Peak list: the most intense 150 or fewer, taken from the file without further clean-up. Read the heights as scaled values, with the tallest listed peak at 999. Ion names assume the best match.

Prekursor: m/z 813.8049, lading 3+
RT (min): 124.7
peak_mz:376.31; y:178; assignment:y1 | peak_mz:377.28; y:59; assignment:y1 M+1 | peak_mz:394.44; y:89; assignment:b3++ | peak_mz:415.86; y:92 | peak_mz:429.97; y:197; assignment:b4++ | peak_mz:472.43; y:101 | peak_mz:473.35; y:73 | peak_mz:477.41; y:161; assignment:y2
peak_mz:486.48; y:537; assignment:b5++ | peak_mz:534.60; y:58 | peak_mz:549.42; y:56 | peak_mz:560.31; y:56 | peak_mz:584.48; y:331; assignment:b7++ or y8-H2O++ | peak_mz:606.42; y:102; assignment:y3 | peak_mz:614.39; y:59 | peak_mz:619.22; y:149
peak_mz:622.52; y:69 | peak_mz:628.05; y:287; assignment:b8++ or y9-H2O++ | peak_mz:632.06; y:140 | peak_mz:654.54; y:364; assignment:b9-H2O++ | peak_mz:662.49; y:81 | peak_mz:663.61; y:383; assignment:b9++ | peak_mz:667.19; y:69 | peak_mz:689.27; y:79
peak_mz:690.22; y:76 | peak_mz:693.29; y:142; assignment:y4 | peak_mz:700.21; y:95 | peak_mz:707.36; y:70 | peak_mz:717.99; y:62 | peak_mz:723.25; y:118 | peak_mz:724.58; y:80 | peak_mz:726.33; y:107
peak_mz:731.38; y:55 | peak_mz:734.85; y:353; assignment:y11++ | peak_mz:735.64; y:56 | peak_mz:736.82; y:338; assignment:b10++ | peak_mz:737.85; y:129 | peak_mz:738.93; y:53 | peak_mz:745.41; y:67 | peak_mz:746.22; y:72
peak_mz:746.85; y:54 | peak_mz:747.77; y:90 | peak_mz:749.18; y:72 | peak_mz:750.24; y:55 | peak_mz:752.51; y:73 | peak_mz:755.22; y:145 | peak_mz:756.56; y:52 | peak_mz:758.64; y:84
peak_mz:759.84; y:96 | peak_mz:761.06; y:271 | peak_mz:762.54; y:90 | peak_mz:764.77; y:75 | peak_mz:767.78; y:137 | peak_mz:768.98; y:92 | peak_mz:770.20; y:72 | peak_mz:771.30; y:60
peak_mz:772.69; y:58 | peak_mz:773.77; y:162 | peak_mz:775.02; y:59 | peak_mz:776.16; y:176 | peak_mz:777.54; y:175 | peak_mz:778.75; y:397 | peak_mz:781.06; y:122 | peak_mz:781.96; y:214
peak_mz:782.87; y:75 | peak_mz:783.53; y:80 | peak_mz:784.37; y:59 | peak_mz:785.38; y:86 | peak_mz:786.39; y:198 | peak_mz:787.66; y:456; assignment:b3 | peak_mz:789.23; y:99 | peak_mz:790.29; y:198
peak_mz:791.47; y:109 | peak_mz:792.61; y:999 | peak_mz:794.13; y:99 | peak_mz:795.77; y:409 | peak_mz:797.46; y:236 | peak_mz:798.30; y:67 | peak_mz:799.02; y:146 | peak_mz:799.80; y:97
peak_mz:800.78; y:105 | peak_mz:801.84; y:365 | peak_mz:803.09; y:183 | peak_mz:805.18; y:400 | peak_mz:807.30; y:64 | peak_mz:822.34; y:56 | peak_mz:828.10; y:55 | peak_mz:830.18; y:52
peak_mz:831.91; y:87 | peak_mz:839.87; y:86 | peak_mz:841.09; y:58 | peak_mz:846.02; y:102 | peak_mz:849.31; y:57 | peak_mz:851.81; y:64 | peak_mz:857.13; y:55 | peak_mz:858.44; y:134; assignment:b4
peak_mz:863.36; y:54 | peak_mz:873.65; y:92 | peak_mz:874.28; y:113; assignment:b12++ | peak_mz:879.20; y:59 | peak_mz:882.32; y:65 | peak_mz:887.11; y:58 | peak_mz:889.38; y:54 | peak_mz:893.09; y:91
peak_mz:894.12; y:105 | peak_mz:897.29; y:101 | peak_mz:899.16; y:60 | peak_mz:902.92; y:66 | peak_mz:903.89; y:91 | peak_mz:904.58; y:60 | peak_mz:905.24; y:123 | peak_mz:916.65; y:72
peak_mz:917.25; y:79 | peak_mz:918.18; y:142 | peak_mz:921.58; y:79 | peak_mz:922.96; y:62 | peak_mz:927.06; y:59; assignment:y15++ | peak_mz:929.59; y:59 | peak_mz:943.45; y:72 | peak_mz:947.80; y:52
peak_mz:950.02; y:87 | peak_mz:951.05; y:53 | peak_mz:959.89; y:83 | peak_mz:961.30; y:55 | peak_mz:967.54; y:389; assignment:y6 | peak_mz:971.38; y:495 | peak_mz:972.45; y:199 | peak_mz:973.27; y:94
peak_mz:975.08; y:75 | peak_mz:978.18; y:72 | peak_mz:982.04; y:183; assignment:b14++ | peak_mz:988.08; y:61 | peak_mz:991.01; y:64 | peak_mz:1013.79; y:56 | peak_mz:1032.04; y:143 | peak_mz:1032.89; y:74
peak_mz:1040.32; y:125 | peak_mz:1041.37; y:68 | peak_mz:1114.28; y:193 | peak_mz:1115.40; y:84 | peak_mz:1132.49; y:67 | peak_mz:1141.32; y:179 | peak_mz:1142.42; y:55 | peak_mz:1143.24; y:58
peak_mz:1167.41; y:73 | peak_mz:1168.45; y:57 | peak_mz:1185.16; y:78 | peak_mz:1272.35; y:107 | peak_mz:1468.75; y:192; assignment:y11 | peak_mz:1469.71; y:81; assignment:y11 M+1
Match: (+229.16)-K(+229.16)LSAIPVSAFC(+57.02)NSETK(+229.16) (confidence 99%)
Modified residues: a TMT 6/10/11-plex tag on the N-terminus, a TMT 6/10/11-plex tag on K1, carbamidomethylation on C11 and a TMT 6/10/11-plex tag on K16
Chemical formula: C100[13C]12H186N23[15N]3O31S
Theoretical neutral mass: 2438.3812 Da
Precursor mass error: +4.8 ppm
Bonds covered: 10 of 15
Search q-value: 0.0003
Protein match: Kynurenine--oxoglutarate transaminase 3 (KYAT3, Q6YP21)
Organism: Homo sapiens
Order not shown by the fragments: L2-S3, P6-A9, C11-N12

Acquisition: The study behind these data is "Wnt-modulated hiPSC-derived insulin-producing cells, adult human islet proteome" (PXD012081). Material from Homo sapiens was analysed. Experimental condition: run type: fraction series; material: hiPSC-derived pancreatic endocrine cells and adult pancreatic islets (mixed in TMT pool); extract: basic pH reversed-phase peptide fraction. Proteins were proteolysed with trypsin. Precursors were fragmented using CID; instrument: Orbitrap Fusion. MS2 resolution: low (0.5 m/z tolerance).